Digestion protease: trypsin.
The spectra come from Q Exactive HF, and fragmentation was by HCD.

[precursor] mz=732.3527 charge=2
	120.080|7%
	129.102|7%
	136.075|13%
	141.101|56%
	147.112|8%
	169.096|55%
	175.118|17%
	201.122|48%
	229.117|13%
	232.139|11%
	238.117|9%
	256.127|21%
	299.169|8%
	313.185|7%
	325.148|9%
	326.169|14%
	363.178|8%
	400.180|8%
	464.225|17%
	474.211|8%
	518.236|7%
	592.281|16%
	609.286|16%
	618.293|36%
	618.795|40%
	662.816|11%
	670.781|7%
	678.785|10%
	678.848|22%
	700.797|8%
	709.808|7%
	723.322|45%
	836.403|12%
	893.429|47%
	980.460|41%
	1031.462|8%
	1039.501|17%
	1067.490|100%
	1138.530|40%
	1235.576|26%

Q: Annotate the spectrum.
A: y1 (175.118), y2 (232.139), y3 (363.178), y4 (464.225), y5 (592.281), y6 (723.322), y7 (836.403), y8 (893.429), y9 (980.460), y10 (1067.490), y11 (1138.530), y12 (1235.576), y12 2+ (618.293), b2 (229.117), b3 (326.169), y12-H2O 2+ (609.286), a2 (201.122), internal PA-CO (141.101), internal PA (169.096), internal PAS-H2O (238.117), internal PAS (256.127), internal PASSG (400.180), y12 2+ 13C (618.795)

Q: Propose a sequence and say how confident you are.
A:
1. DLPASSGIMQTMGR | almost certain

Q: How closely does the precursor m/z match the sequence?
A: Computed m/z 732.3527, giving 0.0 ppm error.

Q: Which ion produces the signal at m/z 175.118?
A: m/z: 175.118 | Ion: y1 | Description: the last residue (R), charge 1+

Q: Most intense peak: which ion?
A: At m/z 1067.490 the ion is y10, which denotes the last 10 residues (SSGIMQTMGR), charge 1+.

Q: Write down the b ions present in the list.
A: b2 and b3.